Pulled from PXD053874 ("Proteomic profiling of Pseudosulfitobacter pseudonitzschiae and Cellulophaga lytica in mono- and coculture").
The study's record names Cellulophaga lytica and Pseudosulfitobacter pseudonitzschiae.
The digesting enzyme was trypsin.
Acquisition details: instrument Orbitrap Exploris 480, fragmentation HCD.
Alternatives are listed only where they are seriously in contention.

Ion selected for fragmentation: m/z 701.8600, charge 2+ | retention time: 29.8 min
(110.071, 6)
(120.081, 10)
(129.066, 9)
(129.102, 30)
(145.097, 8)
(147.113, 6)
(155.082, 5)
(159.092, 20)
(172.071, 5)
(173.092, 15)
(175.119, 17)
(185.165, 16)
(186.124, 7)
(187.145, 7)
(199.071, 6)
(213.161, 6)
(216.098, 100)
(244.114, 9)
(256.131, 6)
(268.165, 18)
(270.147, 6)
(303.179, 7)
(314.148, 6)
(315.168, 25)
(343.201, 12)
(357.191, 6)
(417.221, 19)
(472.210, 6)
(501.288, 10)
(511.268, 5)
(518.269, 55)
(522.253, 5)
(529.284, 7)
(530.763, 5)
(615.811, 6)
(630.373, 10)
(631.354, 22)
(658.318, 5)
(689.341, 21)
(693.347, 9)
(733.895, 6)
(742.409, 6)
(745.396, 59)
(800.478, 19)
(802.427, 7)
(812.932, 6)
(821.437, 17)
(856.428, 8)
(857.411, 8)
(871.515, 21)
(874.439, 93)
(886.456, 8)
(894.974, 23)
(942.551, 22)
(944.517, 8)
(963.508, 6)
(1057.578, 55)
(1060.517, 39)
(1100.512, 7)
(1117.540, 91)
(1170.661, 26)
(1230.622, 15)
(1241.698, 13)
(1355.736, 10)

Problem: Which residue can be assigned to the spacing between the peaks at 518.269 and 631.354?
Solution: Measured gap 113.085 versus residue mass 113.084: a match to leucine or isoleucine (L/I).

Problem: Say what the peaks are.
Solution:
- 175.119: y1 +R
- 303.179: y2 +Q
- 417.221: y3 +N
- 518.269: y4 +T
- 631.354: y5 +I
- 745.396: y6 +N
- 874.439: y7 +E
- 1060.517: y8 +W
- 530.763: y8^2
- 1117.540: y9 +G
- 1230.622: y10 +L
- 615.811: y10^2
- 173.092: b2 +AT
- 343.201: b4 +LG
- 658.318: b6 +WE
- 856.428: y7-H2O
- 857.411: y7-NH3
- 522.253: y8-NH3^2
- 1100.512: y9-NH3
- 155.082: b2-H2O
- 268.165: b3-H2O
- 511.268: b5-H2O
- 145.097: a2
- 693.347: p-NH3^2
- 357.191: internal-LGW
- 159.092: immonium W

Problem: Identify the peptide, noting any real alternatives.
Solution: ATLGWENITNQR
Probability: 0.99
Likely interfering peptide: TNVFGTQNAIDAAVANNVKR, 3+, precursor 701.71. Ions: b2 216.098, b3 315.168, y5 630.373, y7 800.478, y8 871.515, y9 942.551, y10 1057.578, y11 1170.661, y12 1241.698, y13 1355.736